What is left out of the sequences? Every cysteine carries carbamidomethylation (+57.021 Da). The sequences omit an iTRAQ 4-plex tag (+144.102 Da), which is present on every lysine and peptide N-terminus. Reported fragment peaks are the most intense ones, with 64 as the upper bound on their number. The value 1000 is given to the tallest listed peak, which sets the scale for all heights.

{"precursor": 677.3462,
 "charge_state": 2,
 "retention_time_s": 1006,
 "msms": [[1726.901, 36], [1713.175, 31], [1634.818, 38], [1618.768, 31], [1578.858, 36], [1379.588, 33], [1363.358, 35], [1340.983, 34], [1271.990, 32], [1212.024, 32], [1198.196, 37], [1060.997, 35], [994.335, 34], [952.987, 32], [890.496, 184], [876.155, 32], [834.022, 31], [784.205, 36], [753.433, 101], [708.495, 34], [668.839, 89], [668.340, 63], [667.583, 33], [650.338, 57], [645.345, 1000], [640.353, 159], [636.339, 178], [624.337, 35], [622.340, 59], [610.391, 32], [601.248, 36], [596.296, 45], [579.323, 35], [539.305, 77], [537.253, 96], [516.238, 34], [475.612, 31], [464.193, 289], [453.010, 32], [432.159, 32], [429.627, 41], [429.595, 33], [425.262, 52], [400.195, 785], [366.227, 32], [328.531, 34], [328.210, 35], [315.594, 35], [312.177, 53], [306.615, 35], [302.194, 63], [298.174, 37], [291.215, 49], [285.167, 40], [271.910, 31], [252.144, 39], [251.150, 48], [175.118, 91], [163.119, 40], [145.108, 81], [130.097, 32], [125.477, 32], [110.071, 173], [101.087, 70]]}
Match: M(ox)GDHLTNLHR
Estimated confidence: secure
Modifications: oxidation on M1 | Molecular formula: C53[13C]3H92N19[15N]O17S | Explained intensity: 66% | Cleavages seen: 7 of 9 | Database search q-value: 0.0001 | Protein match: Ferritin light chain (FTL, P02792) | Species: Homo sapiens | Measured neutral mass: 1352.678 Da
Fragment ions: {"y1": 175.118, "y2": 312.177, "y3": 425.262, "y4": 539.305, "y5": 640.353, "y6": 753.433, "y7": 890.496, "b3": 464.193, "b4": 601.248, "y5-H2O": 622.340, "b2-CH4SO": 285.167, "b3-CH4SO": 400.195, "b4-CH4SO": 537.253, "b5-CH4SO": 650.338, "parent-CH4SO++": 645.345, "parent-H2O++": 668.340, "imm. H": 110.071, "intact tag": 145.108, "parent-H2O++ 13C": 668.839}

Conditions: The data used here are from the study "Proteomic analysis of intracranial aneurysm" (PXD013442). Sample organism: Homo sapiens. The sample: material: brain vessel tissue; groups in itraq mix: control and three intracranial aneurysm subgroups (pooled). The proteins had been digested by trypsin. Fragment spectra were generated by HCD and measured on LTQ Orbitrap.